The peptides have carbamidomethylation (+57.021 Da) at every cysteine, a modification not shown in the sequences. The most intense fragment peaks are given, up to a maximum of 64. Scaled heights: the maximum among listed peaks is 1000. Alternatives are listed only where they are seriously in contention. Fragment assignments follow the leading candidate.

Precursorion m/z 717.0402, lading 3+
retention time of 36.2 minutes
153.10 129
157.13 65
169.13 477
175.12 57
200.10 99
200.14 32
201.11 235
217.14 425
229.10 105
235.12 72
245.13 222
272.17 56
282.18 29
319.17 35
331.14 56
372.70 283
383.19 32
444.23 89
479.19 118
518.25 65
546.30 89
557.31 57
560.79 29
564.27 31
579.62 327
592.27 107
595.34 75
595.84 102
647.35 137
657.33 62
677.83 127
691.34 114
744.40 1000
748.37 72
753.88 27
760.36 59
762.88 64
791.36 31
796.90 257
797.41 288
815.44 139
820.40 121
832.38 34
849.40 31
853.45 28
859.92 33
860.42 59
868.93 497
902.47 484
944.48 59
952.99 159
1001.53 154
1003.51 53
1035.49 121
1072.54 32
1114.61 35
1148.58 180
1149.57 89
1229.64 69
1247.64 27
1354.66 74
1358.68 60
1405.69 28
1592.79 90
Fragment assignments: no ion series assigned
Potential peptides: unidentified
Measured neutral mass: 2148.099 Da

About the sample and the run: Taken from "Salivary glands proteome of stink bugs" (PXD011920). Recorded for this sample: material: salivary glands (mature females); extract: soluble protein, trypsin digest. Digestion of the proteins employed trypsin. The data come from Q Exactive Plus.